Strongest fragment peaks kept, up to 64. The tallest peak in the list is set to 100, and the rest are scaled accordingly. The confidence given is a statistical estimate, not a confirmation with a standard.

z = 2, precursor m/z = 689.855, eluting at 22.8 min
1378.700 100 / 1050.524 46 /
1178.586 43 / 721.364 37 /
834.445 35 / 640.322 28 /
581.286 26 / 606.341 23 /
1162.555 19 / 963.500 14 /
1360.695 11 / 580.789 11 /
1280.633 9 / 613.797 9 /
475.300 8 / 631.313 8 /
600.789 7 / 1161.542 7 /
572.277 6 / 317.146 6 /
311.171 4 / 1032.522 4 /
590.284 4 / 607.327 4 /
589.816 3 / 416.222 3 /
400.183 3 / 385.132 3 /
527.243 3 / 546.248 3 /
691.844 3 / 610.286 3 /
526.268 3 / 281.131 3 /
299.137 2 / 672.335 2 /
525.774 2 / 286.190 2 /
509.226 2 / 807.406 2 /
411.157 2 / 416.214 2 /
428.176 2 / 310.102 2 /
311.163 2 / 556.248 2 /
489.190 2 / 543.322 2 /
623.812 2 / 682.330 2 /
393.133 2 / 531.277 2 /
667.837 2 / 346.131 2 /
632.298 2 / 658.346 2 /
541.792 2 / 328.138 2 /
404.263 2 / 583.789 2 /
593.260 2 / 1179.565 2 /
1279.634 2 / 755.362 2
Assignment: VTQSEIDMATKR
Confidence: 99%
PTMs: none
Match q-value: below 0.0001
Protein's organism: Chryseobacterium nematophagum
Neutral mass: 1377.695 Da
Stretches of unproven order: T10-R12
Peak assignments:
y2-NH3	286.190
int(TQS-H2O)	299.137
b3-H2O	311.171
int(TQS)	317.146
y3	404.263
b4	416.214
y4	475.300
y9(2+)	525.774
b5-H2O	527.243
y10-H2O(2+)	580.789
y10-NH3(2+)	581.286
y5	606.341
y11-H2O(2+)	631.313
y11(2+)	640.322
b6	658.346
y6	721.364
b7-H2O	755.362
y7	834.445
y8	963.500
y9-H2O	1032.522
y9	1050.524
y10-NH3	1161.542
y10	1178.586
y11	1279.634
prec	1378.700

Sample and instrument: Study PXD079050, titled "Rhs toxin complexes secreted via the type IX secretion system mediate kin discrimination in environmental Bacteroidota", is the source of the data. The origin of the sample is Chryseobacterium nematophagum. Recorded for this sample: material: culture supernatant (secreted proteins); genotype: wild type; time: overnight culture; extract: TCA precipitation. Proteins were cut into peptides with trypsin. Data acquired on timsTOF HT.